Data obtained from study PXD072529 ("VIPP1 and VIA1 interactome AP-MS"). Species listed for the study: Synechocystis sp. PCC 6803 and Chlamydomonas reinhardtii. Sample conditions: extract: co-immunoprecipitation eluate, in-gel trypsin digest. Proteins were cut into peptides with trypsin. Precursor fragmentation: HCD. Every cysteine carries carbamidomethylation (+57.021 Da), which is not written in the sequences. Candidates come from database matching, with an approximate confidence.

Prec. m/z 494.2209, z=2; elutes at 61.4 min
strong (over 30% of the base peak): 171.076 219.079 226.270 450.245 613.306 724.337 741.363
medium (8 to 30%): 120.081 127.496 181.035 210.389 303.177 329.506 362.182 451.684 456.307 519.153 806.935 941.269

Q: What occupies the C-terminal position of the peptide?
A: Arginine, written R.

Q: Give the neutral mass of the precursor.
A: Take the m/z, subtract 1.00728, multiply what remains by 2, and you get 986.427 Da.

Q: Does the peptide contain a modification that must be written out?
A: The answer is no.

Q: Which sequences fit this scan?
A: DMQYFGAR, firm

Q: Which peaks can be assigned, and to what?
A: 120.081 = immonium F, 219.079 = a2, 303.177 = y3, 450.245 = y4, 613.306 = y5, 724.337 = y6-NH3, 741.363 = y6

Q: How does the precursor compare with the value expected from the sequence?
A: Referenced to the computed m/z of 494.2213, the error is -0.8 ppm.